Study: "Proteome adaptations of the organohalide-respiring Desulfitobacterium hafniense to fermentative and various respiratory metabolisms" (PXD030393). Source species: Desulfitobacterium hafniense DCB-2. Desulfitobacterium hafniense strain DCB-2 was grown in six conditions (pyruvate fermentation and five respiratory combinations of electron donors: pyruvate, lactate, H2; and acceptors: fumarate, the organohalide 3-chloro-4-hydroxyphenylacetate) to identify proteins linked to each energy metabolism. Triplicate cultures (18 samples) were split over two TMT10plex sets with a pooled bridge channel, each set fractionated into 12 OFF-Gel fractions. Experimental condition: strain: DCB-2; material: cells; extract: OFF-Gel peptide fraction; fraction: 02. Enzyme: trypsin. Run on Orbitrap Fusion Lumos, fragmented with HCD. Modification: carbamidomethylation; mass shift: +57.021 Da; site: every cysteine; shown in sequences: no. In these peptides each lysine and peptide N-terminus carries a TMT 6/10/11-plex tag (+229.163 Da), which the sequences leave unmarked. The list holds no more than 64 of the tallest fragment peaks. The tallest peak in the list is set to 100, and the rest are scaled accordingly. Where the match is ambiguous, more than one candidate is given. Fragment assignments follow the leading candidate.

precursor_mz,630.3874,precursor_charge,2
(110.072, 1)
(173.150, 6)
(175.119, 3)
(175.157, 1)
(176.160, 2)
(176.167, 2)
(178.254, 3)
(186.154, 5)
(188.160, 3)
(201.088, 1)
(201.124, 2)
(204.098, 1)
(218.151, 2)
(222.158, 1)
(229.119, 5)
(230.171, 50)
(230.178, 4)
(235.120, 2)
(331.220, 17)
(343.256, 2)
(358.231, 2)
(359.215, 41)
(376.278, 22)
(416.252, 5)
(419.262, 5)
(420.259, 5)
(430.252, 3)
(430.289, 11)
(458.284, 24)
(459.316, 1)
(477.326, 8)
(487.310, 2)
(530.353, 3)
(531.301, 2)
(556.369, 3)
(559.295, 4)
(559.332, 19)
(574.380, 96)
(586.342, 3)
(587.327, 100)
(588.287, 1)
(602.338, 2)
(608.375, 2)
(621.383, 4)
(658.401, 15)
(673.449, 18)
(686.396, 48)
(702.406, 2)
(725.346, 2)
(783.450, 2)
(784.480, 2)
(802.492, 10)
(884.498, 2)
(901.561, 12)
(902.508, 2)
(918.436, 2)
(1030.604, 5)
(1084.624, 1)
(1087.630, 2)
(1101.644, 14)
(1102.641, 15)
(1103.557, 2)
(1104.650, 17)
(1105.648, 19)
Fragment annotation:
201.124  internal VE-CO
229.119  internal VE
230.171  cleaved tag
331.220  a1
359.215  b1
376.278  y1
430.289  a2
458.284  b2
459.316  y2-H2O
477.326  y2
556.369  y3-H2O
559.332  a3
574.380  y3
587.327  b3
621.383  parent-H2O 2+
658.401  a4
673.449  y4
686.396  b4
783.450  b5
784.480  y5-H2O
802.492  y5
884.498  b6
901.561  y6
Hits:
1. EVEVPTK [0.99]
Mods: only the fixed ones
Chemical formula: C51[13C]8H100N10[15N]2O17
Precursor mass error: +5.1 ppm
Explained intensity: 76%
Protein: Periplasmic binding protein (Dhaf_0343, B8G1N7)
Protein positions: 51-57
Organism: Desulfitobacterium hafniense